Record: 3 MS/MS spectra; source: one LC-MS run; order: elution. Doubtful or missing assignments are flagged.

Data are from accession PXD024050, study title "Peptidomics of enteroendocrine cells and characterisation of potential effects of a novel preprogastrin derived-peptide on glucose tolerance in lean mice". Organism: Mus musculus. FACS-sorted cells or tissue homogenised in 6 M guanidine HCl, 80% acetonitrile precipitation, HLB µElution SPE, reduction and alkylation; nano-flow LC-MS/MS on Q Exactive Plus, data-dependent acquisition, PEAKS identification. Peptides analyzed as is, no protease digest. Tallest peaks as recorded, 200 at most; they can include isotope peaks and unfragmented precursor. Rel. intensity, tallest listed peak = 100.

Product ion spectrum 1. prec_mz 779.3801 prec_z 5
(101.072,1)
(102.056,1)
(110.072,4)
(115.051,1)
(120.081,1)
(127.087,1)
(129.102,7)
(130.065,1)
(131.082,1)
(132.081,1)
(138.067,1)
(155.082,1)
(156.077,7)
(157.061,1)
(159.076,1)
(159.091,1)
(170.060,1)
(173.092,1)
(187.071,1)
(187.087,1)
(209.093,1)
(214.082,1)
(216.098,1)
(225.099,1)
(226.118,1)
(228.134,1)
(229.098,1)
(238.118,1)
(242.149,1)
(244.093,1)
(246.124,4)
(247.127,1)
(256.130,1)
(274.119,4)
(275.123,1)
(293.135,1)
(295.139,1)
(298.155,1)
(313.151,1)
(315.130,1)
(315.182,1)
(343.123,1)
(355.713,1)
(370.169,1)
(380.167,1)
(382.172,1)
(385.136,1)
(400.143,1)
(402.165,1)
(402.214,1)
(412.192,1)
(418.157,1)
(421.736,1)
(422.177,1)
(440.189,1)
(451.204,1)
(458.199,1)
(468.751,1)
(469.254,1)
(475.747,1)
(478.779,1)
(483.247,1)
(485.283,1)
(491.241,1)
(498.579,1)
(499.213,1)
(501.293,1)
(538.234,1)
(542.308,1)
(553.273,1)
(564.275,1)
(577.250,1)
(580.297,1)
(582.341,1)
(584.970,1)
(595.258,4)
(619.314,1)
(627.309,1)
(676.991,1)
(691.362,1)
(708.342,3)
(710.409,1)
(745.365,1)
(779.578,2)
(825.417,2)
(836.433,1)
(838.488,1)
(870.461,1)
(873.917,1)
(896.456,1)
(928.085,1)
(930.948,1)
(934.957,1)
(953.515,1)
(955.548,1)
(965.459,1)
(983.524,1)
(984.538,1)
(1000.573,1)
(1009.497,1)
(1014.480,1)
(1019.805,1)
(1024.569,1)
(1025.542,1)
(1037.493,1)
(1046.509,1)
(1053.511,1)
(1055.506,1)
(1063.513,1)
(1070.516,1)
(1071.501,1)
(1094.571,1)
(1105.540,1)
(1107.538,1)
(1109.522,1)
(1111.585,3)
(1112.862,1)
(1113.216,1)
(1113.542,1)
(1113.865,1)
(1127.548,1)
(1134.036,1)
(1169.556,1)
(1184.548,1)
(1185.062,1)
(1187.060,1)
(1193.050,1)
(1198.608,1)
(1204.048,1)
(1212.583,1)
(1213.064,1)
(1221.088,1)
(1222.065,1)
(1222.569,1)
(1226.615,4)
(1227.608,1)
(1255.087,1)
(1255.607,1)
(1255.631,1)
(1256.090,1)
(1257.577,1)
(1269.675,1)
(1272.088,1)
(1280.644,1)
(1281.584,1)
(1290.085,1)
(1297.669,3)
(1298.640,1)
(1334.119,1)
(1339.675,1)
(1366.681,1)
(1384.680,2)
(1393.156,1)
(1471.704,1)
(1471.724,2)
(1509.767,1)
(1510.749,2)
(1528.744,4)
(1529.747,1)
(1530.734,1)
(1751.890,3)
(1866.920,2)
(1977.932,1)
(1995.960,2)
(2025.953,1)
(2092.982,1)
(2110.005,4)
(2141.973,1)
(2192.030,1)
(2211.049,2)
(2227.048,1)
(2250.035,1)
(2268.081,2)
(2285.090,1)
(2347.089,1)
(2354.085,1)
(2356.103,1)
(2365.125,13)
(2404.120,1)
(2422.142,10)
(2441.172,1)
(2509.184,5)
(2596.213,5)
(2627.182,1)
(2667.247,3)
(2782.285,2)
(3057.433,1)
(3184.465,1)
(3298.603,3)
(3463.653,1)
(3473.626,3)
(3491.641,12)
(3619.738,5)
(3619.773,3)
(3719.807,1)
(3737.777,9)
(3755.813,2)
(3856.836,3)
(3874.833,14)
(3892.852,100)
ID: unassigned

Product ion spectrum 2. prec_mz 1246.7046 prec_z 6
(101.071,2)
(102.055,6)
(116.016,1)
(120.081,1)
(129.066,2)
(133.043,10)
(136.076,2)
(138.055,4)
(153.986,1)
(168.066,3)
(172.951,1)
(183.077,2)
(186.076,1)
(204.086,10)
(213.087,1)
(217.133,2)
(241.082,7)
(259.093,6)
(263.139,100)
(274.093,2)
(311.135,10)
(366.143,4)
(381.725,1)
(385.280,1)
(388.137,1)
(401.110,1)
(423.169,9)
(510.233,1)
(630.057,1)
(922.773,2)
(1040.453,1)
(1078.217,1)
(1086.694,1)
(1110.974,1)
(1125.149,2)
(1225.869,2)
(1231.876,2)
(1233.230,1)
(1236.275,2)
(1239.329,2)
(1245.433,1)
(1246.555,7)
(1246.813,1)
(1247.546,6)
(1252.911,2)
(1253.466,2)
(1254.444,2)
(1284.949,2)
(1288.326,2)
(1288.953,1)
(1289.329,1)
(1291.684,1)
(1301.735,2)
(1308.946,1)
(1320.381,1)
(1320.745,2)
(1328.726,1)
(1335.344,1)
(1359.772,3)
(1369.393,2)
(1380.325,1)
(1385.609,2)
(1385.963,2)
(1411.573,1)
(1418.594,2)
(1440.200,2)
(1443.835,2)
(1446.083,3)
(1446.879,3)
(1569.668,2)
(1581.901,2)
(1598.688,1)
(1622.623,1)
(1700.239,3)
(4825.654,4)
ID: unassigned

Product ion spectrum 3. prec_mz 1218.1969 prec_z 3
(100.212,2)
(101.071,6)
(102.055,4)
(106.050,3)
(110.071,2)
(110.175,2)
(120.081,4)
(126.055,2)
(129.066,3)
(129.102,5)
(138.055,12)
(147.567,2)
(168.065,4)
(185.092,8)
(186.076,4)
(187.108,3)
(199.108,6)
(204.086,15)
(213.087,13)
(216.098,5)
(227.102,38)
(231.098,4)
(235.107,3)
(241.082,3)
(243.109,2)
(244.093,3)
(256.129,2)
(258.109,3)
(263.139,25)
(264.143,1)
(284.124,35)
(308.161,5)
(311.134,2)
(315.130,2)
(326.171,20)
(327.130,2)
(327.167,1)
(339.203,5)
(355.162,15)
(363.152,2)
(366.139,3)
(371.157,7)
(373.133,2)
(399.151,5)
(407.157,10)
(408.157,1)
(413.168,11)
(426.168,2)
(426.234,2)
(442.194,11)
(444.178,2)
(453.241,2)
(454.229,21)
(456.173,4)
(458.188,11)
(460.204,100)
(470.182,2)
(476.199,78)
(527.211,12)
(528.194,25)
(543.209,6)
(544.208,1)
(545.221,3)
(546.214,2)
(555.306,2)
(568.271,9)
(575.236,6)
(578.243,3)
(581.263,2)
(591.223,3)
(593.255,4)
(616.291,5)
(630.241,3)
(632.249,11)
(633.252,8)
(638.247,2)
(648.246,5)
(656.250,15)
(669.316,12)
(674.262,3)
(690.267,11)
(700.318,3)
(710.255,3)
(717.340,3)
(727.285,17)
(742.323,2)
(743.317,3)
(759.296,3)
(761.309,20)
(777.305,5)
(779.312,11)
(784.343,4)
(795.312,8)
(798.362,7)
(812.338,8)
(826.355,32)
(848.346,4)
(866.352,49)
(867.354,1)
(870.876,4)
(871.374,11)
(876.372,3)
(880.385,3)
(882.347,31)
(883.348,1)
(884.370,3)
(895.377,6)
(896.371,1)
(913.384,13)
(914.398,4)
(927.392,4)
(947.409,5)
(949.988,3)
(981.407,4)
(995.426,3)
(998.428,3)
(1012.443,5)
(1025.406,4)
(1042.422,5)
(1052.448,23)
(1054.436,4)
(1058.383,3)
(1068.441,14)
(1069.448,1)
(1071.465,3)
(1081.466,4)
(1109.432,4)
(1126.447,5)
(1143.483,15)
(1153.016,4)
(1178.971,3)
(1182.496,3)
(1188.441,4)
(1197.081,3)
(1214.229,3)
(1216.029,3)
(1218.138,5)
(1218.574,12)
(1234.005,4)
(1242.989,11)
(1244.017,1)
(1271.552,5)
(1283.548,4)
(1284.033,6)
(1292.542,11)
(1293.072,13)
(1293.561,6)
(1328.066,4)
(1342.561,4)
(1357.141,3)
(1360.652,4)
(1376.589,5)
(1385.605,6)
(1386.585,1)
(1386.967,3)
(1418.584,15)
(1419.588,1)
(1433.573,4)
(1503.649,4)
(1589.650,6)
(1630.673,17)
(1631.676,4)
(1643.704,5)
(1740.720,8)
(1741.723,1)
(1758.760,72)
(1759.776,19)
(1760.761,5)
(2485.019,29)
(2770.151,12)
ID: no confident match